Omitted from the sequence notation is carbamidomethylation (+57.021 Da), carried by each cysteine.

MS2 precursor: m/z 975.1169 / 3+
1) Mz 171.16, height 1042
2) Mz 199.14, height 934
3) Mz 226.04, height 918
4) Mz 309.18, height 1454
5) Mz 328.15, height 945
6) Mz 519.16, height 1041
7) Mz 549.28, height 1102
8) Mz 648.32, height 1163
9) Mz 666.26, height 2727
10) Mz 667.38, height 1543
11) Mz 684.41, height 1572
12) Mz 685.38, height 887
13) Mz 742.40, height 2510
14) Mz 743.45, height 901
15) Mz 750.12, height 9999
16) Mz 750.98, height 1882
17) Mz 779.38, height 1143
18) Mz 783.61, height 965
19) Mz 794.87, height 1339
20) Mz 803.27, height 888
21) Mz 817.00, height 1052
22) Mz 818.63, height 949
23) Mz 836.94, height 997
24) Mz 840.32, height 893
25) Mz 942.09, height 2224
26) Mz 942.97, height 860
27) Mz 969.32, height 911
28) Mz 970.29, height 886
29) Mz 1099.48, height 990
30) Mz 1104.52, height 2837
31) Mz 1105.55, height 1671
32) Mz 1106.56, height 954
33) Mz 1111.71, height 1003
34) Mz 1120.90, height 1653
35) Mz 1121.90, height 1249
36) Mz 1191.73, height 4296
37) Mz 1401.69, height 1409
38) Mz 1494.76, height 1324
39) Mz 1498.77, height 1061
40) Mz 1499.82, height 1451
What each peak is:
mz,ion
519.16,y4
648.32,y5 +E
779.38,y6 +M
1104.52,y9 +PID
1191.73,y10 +S
1401.69,y12 +PL
1498.77,y13 +P
750.12,y13++
942.09,y17++
1120.90,y20++ +PEM
684.41,b6
1111.71,y20-H2O++
666.26,b6-H2O
328.15,a3
969.32,precursor-H2O+++
667.38,b6-H2O isotope
685.38,b6 isotope
1105.55,y9 isotope
Best candidate: EEPQTVPEMPGETPPLSPIDMESQER
Match probability: 90%
Calculated monoisotopic mass: 2922.3263 Da
Mass error: +0.9 ppm
Share of listed intensity explained: 60%
Protein's organism: Homo sapiens
Observed mass: 2922.329 Da

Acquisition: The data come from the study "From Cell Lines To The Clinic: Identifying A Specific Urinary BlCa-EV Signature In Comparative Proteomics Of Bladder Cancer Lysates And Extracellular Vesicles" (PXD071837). The sample analysed here came from Homo sapiens. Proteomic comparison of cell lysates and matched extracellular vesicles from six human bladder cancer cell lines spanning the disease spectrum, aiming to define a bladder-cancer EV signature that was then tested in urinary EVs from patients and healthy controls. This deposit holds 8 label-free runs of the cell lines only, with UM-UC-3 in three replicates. Digestion was done with trypsin. The mass spectrometer used was Orbitrap Eclipse, with HCD as the fragmentation method. Fragment masses are of low resolution, good to about 0.5 m/z.